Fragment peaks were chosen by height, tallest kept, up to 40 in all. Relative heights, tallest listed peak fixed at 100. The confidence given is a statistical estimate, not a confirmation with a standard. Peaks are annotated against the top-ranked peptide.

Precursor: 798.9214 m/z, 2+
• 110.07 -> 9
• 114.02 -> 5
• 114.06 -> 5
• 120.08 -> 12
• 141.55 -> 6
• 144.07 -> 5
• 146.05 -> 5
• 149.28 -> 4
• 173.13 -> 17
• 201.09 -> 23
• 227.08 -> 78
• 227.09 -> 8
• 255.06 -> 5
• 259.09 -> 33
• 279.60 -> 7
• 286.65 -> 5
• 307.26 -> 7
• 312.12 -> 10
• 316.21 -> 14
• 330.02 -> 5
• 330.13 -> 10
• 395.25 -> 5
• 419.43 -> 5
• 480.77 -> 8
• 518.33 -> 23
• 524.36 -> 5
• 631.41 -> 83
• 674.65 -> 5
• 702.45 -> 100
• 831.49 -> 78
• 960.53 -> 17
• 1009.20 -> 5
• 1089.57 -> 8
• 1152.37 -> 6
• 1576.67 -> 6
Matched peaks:
120.08 imm(F)
201.09 int AE
259.09 int EE
312.12 int AEE-H2O
330.13 int AEE
518.33 b3
631.41 b4
702.45 b5
831.49 b6
960.53 b7
1089.57 b8
Candidates: {"(tmtpro)-AAAIAEEEAASIF": 0.90}
Elemental formula: C65[13C]7H114N14[15N]2O24
Monoisotopic mass: 1595.8367 Da
Intensity explained: 63%
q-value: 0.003
Observed mass: 1595.828 Da

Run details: Protein cleavage by trypsin. Source instrument: Orbitrap Exploris 480. Note that fragments of known charge are reported as if singly charged.